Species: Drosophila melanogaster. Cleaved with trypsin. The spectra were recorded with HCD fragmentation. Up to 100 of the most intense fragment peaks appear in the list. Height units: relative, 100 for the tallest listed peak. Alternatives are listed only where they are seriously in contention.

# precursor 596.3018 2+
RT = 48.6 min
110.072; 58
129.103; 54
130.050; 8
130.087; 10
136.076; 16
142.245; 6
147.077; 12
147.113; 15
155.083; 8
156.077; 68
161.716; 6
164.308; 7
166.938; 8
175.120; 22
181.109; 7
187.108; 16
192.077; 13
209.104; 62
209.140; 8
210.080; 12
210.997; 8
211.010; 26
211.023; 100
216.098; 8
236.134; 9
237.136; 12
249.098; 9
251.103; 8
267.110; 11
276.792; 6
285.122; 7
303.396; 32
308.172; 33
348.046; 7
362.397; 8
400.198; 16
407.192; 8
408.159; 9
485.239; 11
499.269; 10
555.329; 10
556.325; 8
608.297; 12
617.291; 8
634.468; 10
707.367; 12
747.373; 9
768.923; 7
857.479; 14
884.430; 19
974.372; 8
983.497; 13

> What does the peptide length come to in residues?
10 residues in total.

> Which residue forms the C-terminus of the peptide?
Residue: histidine (H).

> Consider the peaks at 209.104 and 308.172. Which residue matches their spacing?
gap=99.068; residue=valine (V); residue mass=99.068

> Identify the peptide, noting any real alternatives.
AHVHYVVTEH
Probability: 0.99

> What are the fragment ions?
* 110.072 = imm H
* 136.076 = imm Y
* 156.077 = y1
* 181.109 = a2
* 209.104 = b2
* 267.110 = y2-H2O
* 285.122 = y2
* 308.172 = b3
* 400.198 = int VHY
* 485.239 = y4
* 499.269 = int VHYV
* 608.297 = b5
* 707.367 = b6
* 747.373 = y6
* 884.430 = y7
* 983.497 = y8

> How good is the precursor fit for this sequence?
m/z calculated: 596.2989. Resulting error: +4.9 ppm.